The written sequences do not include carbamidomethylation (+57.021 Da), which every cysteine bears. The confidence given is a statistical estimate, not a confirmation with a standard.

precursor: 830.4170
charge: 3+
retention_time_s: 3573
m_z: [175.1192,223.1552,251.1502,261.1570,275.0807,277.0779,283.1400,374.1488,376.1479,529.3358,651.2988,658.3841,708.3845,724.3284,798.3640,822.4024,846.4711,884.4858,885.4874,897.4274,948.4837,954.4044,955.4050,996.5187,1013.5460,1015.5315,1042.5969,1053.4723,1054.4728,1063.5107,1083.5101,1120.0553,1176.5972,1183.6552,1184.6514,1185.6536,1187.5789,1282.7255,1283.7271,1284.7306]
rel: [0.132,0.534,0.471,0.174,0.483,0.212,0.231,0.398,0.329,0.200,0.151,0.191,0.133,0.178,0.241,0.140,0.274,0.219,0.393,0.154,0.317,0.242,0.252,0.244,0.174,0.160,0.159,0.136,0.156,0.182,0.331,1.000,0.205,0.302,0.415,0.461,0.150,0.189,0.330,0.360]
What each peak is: 1120.0553 (y20(2+)) | 223.1552 (a2) | 251.1502 (b2) | 948.4837 (y17(2+)) | 846.4711 (y8) | 1176.5972 (y21(2+)) | 1063.5107 (y19(2+)) | 724.3284 (b12(2+)) | 1042.5969 (y10) | 822.4024 (b14(2+)) | 175.1192 (y1)
Interpretation: HILDDQRPDNENPVGILTASER
Confidence: fairly confident
Elemental formula: C104H169N33O38
Theoretical neutral mass: 2488.2306 Da
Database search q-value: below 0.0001
Precursor neutral mass: 2488.229 Da
Stretches of unproven order: Q6-N12, P13-V14, G15-E21

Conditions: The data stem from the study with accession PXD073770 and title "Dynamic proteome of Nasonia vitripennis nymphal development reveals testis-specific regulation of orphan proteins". The sample under study is from Nasonia vitripennis. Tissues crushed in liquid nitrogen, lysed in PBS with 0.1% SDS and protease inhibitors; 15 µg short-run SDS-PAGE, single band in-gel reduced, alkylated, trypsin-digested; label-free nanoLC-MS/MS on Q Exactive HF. The digesting enzyme was trypsin. Spectra from Q Exactive HF.